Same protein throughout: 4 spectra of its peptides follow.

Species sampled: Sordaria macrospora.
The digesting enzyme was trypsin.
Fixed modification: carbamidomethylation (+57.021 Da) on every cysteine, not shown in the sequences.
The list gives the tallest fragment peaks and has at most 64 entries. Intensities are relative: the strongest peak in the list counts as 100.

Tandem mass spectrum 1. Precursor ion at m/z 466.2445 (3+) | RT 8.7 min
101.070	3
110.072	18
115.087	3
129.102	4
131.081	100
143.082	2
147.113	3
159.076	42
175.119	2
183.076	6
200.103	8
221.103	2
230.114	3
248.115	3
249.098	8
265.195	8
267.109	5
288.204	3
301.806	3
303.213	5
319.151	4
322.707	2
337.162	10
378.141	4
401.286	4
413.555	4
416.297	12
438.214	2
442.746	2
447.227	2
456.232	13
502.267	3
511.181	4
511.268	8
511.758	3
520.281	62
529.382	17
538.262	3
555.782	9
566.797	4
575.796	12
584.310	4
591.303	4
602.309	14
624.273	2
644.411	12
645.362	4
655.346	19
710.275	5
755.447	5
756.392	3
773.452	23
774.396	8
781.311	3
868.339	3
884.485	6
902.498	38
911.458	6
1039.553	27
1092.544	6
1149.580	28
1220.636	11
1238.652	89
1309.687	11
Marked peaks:
- 147.113: y(1)
- 303.213: y(2)
- 416.297: y(3)
- 529.382: y(4)
- 265.195: y(4)++
- 644.411: y(5)
- 322.707: y(5)++
- 773.452: y(6)
- 902.498: y(7)
- 1039.553: y(8)
- 520.281: y(8)++
- 584.310: y(9)++
- 1238.652: y(10)
- 413.555: y(10)+++
- 1309.687: y(11)
- 655.346: y(11)++
- 159.076: b(2)
- 230.114: b(3)
- 624.273: b(6)
- 868.339: b(8)
- 129.102: y(1)-H2O
- 755.447: y(6)-H2O
- 884.485: y(7)-H2O
- 442.746: y(7)-H2O++
- 575.796: y(9)-NH3++
- 1220.636: y(10)-H2O
- 131.081: a(2)
- 115.087: internal AA-CO
- 143.082: internal AA
- 200.103: internal AQ
- 249.098: internal HE-H2O
- 267.109: internal HE
- 337.162: internal AQH
- 511.181: internal HEED
- 101.070: imm Q
- 110.072: imm H
First choice: SAAQHEEDLLRK
Certainty: high, 99%

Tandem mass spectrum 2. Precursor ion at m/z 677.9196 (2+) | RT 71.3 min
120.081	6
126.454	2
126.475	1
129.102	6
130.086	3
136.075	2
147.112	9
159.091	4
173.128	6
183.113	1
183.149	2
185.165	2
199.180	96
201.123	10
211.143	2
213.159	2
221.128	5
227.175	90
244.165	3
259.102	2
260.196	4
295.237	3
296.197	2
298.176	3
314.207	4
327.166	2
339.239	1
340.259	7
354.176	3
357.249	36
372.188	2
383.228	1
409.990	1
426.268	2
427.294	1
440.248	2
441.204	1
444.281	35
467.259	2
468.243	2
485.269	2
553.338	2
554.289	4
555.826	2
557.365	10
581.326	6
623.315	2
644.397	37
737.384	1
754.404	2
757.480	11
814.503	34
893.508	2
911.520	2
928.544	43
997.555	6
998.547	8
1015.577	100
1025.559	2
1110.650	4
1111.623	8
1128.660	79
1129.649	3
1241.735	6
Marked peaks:
- 147.112: y(1)
- 260.196: y(2)
- 357.249: y(3)
- 444.281: y(4)
- 557.365: y(5)
- 644.397: y(6)
- 757.480: y(7)
- 814.503: y(8)
- 928.544: y(9)
- 1015.577: y(10)
- 1128.660: y(11)
- 1241.735: y(12)
- 227.175: b(2)
- 340.259: b(3)
- 427.294: b(4)
- 129.102: y(1)-H2O
- 130.086: y(1)-NH3
- 339.239: y(3)-H2O
- 426.268: y(4)-H2O
- 911.520: y(9)-NH3
- 998.547: y(10)-NH3
- 1110.650: y(11)-H2O
- 555.826: y(11)-H2O++
- 581.326: b(6)-NH3
- 199.180: a(2)
- 173.128: internal LS-CO
- 183.113: internal LS-H2O
- 183.149: internal PL-CO
- 201.123: internal LS
- 211.143: internal PL
- 259.102: internal SNG
- 296.197: internal LLS-H2O
- 298.176: internal ISP
- 314.207: internal LLS
- 372.188: internal LSNG
First choice: LLLSNGLSISPLK
Certainty: high, 99%

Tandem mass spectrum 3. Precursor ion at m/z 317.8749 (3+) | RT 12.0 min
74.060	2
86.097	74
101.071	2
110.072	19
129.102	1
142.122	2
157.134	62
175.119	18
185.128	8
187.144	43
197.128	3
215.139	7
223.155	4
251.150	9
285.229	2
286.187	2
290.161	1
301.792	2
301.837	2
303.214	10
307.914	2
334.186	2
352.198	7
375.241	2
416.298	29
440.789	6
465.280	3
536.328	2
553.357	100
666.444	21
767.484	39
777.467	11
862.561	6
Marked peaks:
- 175.119: y(1)
- 303.214: y(2)
- 416.298: y(3)
- 553.357: y(4)
- 666.444: y(5)
- 767.484: y(6)
- 440.789: y(7)++
- 185.128: b(2)
- 286.187: y(2)-NH3
- 375.241: y(6)-H2O++
- 862.561: y(7)-H2O
- 157.134: a(2)
- 187.144: internal LT-CO
- 197.128: internal LT-H2O
- 215.139: internal LT
- 223.155: internal LH-CO
- 251.150: internal LH
- 334.186: internal TLH-H2O
- 352.198: internal TLH
- 465.280: internal LTLH
- 74.060: imm T
- 86.097: imm L/I
- 110.072: imm H
First choice: ALTLHLKR
Certainty: high, 99%

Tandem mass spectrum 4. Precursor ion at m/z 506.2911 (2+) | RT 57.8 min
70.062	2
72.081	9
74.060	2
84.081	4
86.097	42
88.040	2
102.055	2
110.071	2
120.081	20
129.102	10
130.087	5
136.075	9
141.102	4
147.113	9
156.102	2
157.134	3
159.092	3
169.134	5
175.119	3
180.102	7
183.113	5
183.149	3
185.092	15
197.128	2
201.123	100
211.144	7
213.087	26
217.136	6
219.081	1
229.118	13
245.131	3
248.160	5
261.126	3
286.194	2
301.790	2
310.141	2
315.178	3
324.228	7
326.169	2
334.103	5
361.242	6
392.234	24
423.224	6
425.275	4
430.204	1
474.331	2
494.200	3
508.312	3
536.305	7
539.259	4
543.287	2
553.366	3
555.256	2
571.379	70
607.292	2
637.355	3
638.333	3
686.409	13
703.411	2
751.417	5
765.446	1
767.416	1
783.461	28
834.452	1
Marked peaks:
- 147.113: y(1)
- 248.160: y(2)
- 361.242: y(3)
- 474.331: y(4)
- 571.379: y(5)
- 286.194: y(5)++
- 686.409: y(6)
- 783.461: y(7)
- 392.234: y(7)++
- 229.118: b(2)
- 326.169: b(3)
- 129.102: y(1)-H2O
- 130.087: y(1)-NH3
- 553.366: y(5)-H2O
- 765.446: y(7)-H2O
- 88.040: a(1)
- 201.123: a(2)
- 183.149: internal LP-CO
- 185.092: internal PD-CO
- 211.144: internal LP
- 213.087: internal PD
- 310.141: internal PDP
- 324.228: internal PLL
- 423.224: internal LPDP
- 425.275: internal PLLT
- 536.305: internal PDPLL
- 637.355: internal PDPLLT
- 74.060: imm T
- 84.081: imm K-NH3
- 86.097: imm L/I
First choice: DLPDPLLTK
Certainty: high, 99%

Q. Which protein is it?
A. RhoGAP group protein (SMACR_01245, A0A8S8ZDK2).

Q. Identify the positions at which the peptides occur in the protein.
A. SAAQHEEDLLRK (210-221), LLLSNGLSISPLK (280-292), DLPDPLLTK (632-640), ALTLHLKR (679-686).

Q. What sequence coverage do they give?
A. Residues covered: 42; residues in the protein: 744; coverage: 6%.